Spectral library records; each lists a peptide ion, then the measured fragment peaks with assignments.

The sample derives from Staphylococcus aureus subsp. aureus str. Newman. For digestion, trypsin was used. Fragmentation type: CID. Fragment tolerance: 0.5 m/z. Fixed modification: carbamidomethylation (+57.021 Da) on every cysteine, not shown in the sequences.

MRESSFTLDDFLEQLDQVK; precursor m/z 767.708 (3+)
358.16(0.14)
489.39(0.42) y4
558.35(0.14)
565.04(0.26)
602.40(0.16) y5
633.54(0.12)
638.46(0.27)
647.39(0.13)
651.35(0.16)
656.19(0.13)
665.63(0.17) b11 2+
701.60(0.14)
703.79(0.18)
705.49(0.13)
707.57(0.16)
713.20(0.17)
714.59(0.17)
715.55(0.27)
723.55(0.21)
724.45(0.20)
730.53(0.21) y6
731.58(0.17)
732.50(0.54)
733.29(0.24)
739.51(0.12)
749.45(0.74)
750.43(1.00)
751.51(0.41)
756.01(0.16)
794.82(0.14)
816.18(0.81)
822.58(0.13)
841.30(0.16)
845.30(0.21)
845.98(0.14)
846.72(0.14)
850.62(0.21) b14 2+
856.52(0.19)
857.25(0.41)
859.52(0.39) y7
881.13(0.35)
885.37(0.27)
896.39(0.58)
897.65(0.16)
898.68(0.23)
905.76(0.14)
907.30(0.48) b15 2+
926.51(0.20)
941.56(0.17)
964.76(0.41) b16 2+
972.71(0.21) y8
1000.41(0.18)
1004.27(0.21)
1009.32(0.18)
1019.78(0.16)
1028.42(0.20)
1029.05(0.20)
1037.38(0.14)
1059.62(0.18)
1068.97(0.19)
1069.62(0.21)
1077.85(0.45) b18 2+
1078.53(0.41)
1087.84(0.18)
Probability correct: 0.99

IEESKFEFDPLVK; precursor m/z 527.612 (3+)
213.00(0.03)
215.12(0.07) a2
243.16(0.07) b2
331.24(0.02)
347.73(0.03)
421.49(0.03)
427.00(0.02)
444.33(0.06)
449.96(0.16)
456.38(0.15) y4
457.35(0.02) y4 isotope
462.99(0.06)
469.22(0.02)
470.38(0.02)
484.03(0.02)
497.31(0.06)
498.10(0.03)
506.02(0.03) b8 2+
507.18(0.02)
509.40(0.06)
510.31(0.02)
515.54(0.05)
518.51(0.37)
552.20(0.02)
554.23(0.02)
557.46(0.06)
558.43(0.02)
561.91(0.03) y9 2+
563.33(0.03) b9 2+
579.61(0.02)
583.85(0.02)
605.38(0.08) y10 2+
606.08(0.03)
610.34(0.05)
615.60(0.02)
624.03(0.02)
645.10(0.04)
652.32(0.02)
658.53(0.07)
659.58(0.02)
661.00(0.32) y11-H2O 2+
664.74(0.04)
670.04(1.00) y11 2+
671.04(0.02)
673.64(0.03)
683.55(0.02)
690.80(0.02)
694.57(0.08)
695.58(0.04)
705.93(0.04)
718.49(0.04) y6
723.47(0.04)
724.61(0.02)
725.56(0.11) y12-H2O 2+
734.55(0.56) y12 2+ or b6
776.50(0.02)
794.50(0.11)
795.60(0.04)
841.59(0.02)
883.51(0.05)
907.65(0.07)
908.67(0.04)
994.67(0.02) y8
1012.56(0.02)
Probability correct: 0.99